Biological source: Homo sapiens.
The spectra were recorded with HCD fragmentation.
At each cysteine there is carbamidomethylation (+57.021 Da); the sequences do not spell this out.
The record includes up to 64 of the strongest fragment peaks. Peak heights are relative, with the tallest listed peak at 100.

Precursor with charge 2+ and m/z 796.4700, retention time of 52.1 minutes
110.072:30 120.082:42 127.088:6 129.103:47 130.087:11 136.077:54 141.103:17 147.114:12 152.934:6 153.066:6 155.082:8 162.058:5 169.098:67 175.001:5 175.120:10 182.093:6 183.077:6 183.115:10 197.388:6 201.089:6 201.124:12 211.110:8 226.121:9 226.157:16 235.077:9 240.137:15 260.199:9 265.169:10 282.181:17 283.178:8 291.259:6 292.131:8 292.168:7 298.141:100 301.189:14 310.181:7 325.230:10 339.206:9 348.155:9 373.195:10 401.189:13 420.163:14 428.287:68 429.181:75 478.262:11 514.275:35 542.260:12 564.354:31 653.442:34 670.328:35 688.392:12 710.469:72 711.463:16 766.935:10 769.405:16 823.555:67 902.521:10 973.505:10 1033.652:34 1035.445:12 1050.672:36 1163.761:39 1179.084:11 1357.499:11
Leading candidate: PAEMIQVLGPKPALK (99%)
Calculated monoisotopic mass: 1590.9167 Da
Mass error: +5.5 ppm
Matched intensity: 65%
Cleavages seen: 11 of 14
Taxon: Homo sapiens
Order taken from the database: P1-A2, P10-K11, P12-A13
Assignments: internal-GP-CO = 127.088, y(1)-H2O = 129.103, y(1)-NH3 = 130.087, a(2) = 141.103, y(1) = 147.114, internal-GP = 155.082, b(2) = 169.098, internal-AE-H2O = 183.077, internal-AE = 201.089, internal-PK = 226.157, y(2) = 260.199, internal-PAL = 282.181, internal-GPK = 283.178, b(3) = 298.141, internal-MIQ = 373.195, a(4) = 401.189, y(4) = 428.287, b(4) = 429.181, a(5) = 514.275, b(5) = 542.260, y(6) = 653.442, b(6) = 670.328, y(7) = 710.469, b(7) = 769.405, y(8) = 823.555, y(10)-NH3 = 1033.652, y(10) = 1050.672, y(11) = 1163.761